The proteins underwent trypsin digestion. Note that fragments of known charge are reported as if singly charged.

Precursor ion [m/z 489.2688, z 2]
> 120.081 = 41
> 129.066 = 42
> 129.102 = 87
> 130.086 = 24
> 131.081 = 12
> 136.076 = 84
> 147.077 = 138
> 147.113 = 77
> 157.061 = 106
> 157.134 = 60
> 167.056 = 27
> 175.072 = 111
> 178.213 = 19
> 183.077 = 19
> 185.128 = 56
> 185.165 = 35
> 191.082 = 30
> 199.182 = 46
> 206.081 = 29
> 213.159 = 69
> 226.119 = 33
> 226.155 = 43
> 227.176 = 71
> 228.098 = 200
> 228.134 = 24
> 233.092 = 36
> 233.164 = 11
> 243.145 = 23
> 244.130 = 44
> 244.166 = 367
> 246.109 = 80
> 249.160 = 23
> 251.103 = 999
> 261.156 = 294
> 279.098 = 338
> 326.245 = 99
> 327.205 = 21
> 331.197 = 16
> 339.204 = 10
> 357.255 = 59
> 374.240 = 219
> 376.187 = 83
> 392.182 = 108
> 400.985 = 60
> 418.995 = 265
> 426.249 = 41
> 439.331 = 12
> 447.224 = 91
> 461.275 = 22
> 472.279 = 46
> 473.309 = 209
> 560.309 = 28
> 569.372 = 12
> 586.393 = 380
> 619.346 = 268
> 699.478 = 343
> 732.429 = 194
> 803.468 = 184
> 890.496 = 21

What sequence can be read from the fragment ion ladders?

Precursor (2+) at m/z 489.2688: neutral mass 976.523 Da.

The y series goes from the C-terminus, and its starting value is water plus a proton (19.018):
y1 147.113: +128.095 = K
y2 244.166: +97.053 = P
y4 472.279: +228.113 = a gap, perhaps D + L/I, or E + V, or M + P
y5 619.346: +147.067 = F
y6 732.429: +113.083 = L/I
y7 803.468: +71.039 = A
y8 890.496: +87.028 = S
Step from the last y ion to MH+: 87.03 = S

From the N-terminus, the b series, with one proton (1.007) as its origin:
b2 175.072: +174.065 = maybe S + S
b3 246.109: +71.037 = A

These singly charged ions give only part of the sequence: SSALF[gap 228.113]PK. Read L as L or I.

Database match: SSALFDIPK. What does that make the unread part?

DI accounts for the 228.113 gap (calc. 228.111).
Calculated mass 976.523 Da; observed 976.523 Da.

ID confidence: near certain
Fragment annotation: 147.113 (y1), 244.166 (y2), 472.279 (y4), 619.346 (y5), 732.429 (y6), 803.468 (y7), 890.496 (y8), 175.072 (b2), 246.109 (b3), 129.102 (y1-H2O), 130.086 (y1-NH3), 226.155 (y2-H2O), 157.061 (b2-H2O), 228.098 (b3-H2O), 147.077 (a2), 376.187 (internal LFD), 447.224 (internal ALFD), 120.081 (imm F)